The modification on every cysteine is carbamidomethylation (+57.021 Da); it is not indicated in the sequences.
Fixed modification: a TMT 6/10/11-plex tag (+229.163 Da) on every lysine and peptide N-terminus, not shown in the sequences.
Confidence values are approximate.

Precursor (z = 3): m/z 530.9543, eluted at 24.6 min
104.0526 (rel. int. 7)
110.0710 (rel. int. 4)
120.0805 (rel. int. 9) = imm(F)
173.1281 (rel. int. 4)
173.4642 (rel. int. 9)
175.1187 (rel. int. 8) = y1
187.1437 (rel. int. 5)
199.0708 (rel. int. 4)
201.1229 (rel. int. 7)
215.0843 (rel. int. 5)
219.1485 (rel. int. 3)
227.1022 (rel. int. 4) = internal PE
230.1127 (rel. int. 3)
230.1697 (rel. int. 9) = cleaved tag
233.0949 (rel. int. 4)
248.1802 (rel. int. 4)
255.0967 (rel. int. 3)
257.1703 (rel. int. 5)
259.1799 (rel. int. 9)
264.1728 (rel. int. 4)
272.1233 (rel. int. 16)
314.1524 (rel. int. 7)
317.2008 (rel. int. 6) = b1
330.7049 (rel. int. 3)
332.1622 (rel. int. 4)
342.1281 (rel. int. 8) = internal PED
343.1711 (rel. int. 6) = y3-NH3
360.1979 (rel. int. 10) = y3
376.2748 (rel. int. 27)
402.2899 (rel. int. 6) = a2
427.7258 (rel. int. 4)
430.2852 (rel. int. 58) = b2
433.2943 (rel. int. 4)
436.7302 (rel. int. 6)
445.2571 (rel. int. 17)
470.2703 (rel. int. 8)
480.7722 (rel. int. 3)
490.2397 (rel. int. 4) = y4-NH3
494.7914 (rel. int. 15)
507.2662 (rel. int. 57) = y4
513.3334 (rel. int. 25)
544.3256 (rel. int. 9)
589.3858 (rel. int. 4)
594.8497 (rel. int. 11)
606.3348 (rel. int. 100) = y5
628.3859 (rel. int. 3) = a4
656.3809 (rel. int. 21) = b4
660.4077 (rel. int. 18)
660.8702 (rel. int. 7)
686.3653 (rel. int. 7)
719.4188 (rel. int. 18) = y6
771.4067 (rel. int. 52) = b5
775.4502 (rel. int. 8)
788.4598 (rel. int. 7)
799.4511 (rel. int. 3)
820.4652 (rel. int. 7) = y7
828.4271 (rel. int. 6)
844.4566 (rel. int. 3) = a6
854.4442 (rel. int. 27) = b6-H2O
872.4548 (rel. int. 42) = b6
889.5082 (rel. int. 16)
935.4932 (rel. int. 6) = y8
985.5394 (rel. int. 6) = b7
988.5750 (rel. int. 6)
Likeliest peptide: SLPEDTIVFNAR 90%
Mods: only the fixed ones; Formula: C68[13C]4H116N17[15N]O22; Calculated monoisotopic mass: 1589.8616 Da; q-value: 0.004; Source protein: Amidohydrolase-related domain-containing protein (CTHT_0019320, G0S318); Protein positions: 171-182; Cleavage: one end was not made by the enzyme

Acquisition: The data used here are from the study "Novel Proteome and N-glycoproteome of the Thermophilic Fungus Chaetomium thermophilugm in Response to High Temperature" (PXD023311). Origin (species): Thermochaetoides thermophila. Recorded for this sample: strain: CGMCC 3.17990; material: mycelium; medium: CCM medium; time: 3 days growth; temperature: 30, 50 and 55 °C mixed in one TMT set; fraction: 1. Digestion of the proteins employed trypsin. Acquisition: HCD on Q Exactive Plus.